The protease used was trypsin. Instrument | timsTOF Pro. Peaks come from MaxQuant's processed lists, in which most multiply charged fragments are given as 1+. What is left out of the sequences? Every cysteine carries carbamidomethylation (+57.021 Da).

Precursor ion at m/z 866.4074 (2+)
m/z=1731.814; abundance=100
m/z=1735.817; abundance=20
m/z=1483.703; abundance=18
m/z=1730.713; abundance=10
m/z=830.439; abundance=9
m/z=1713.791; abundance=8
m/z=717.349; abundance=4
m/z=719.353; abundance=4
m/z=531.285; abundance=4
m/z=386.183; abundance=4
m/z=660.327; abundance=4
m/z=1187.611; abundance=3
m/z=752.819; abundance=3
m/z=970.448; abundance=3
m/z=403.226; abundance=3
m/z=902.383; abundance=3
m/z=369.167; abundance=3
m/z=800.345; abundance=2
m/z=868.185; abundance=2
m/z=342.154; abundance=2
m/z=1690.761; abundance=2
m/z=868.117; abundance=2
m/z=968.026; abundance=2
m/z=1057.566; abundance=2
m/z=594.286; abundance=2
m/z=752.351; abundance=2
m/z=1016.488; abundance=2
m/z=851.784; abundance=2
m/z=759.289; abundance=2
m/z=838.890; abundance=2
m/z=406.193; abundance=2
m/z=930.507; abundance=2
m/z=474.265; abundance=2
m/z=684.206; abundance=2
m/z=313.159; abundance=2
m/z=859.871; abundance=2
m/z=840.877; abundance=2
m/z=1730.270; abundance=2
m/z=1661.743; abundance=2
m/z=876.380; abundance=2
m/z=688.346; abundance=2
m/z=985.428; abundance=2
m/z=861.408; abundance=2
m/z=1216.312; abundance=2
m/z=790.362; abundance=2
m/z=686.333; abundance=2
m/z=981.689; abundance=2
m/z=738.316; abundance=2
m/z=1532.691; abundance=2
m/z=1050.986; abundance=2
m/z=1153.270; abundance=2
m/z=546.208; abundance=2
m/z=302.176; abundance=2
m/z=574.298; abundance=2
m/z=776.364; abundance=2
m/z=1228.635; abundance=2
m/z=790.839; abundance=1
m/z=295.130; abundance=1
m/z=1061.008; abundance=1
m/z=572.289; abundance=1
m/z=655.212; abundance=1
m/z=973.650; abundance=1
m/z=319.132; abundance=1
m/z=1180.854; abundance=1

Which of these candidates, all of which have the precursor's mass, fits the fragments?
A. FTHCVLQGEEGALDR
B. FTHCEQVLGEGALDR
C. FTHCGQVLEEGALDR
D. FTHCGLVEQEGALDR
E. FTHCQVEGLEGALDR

The answer is B. Matching b and y ions: 7 for A, 11 for B, 7 for C, 8 for D and 9 for E.

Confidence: secure
Annotation: 1731.814 [precursor]; 1483.703 [y(13)]; 830.439 [y(8)]; 717.349 [y(7)]; 531.285 [y(5)]; 386.183 [b(3)]; 660.327 [y(6)]; 403.226 [y(3)]; 902.383 [b(7)]; 1057.566 [y(10)]; 474.265 [y(4)]; 546.208 [b(4)]